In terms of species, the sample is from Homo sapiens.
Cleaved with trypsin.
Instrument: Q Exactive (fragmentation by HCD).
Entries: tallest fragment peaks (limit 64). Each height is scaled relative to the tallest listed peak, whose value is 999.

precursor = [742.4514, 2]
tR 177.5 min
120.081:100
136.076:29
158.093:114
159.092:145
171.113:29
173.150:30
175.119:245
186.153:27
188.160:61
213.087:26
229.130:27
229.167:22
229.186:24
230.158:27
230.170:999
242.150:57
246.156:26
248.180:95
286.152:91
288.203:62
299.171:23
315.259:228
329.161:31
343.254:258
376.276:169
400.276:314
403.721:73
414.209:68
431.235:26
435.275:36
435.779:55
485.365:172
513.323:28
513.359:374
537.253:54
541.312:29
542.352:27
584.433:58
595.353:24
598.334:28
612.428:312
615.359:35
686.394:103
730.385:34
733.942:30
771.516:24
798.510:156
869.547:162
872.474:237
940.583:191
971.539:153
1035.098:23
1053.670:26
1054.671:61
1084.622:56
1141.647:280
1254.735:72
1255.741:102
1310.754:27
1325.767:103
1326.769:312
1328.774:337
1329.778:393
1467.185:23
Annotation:
- y1 +R, 175.12
- y2 +A, 246.16
- y4 +QG, 431.24
- y6 +AL, 615.36
- y7 +A, 686.39
- y8 +W, 872.47
- y9 +V, 971.54
- y10 +L, 1084.62
- y11 +G, 1141.65
- b1 +(tmt)-L, 343.25
- b2 +G, 400.28
- b3 +L, 513.36
- b4 +V, 612.43
- b5 +W, 798.51
- b6 +A, 869.55
- b7 +A, 940.58
- b8 +L, 1053.67
- y1-NH3, 158.09
- y2-NH3, 229.13
- y3-NH3, 286.15
- y4-NH3, 414.21
- y6-NH3, 598.33
- a1, 315.26
- a3, 485.37
- a4, 584.43
- prec-NH3++, 733.94
- int GL, 171.11
- int LQ, 242.15
- int LQG, 299.17
- int WAA, 329.16
- immonium W, 159.09
- intact tag, 230.17
Plausible peptides:
1. (tmt)-LGLVWAALQGAR | 0.99
Formula: C66[13C]4H115N18[15N]O16
Monoisotopic mass: 1482.8874 Da
Precursor error: +0.6 ppm
Share of listed intensity explained: 67%
Cleavages seen: 10 of 11
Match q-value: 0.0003
Protein match: Laminin subunit alpha-5 (LAMA5, O15230)
Location: 2583-2594
Residues whose order the peaks leave open: Q9-G10